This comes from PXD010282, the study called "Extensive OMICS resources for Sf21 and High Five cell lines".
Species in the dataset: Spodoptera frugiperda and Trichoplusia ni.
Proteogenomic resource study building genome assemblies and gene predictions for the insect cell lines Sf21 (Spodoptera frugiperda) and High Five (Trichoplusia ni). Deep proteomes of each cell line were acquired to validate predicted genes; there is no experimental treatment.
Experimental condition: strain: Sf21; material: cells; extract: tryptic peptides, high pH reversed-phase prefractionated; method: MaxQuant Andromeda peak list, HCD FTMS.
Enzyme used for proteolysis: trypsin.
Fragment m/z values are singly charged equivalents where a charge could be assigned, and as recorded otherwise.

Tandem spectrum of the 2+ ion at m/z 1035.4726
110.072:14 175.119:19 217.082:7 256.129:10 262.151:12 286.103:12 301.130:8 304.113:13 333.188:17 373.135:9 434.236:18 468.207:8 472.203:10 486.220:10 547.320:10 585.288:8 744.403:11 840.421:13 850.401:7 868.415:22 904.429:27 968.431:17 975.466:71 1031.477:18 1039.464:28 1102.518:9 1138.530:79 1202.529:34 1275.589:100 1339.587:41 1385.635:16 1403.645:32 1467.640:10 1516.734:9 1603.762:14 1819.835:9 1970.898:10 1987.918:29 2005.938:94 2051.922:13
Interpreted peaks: {"y1": 175.119, "y2": 262.151, "y3": 333.188, "y4": 434.236, "y5": 547.320, "y8": 968.431, "y9": 1039.464, "y10": 1202.529, "y11": 1339.587, "y12": 1467.640, "b8": 868.415, "b9": 1031.477, "b10": 1102.518, "y7-CH4SO": 744.403, "y8-CH4SO": 904.429, "y9-CH4SO": 975.466, "y10-CH4SO": 1138.530, "y11-CH4SO": 1275.589, "y12-CH4SO": 1403.645, "y13-CH4SO": 1516.734, "y14-CH4SO": 1603.762, "y16-CH4SO": 1819.835, "b3-H2O": 256.129, "b5-H2O": 472.203, "b6-H2O": 585.288, "b8-H2O": 850.401, "a8": 840.421, "int. SSE-H2O": 286.103, "int. SSE": 304.113, "imm. H": 110.072}
Matches: {"VSSESLQHYAC[+57.0215]NM[+15.9949]LTASR": "99%"}
Mods: carbamidomethylation on C11 and oxidation on M13
Elemental formula: C84H136N26O31S2
Error: +0.0 ppm
Intensity explained: 77%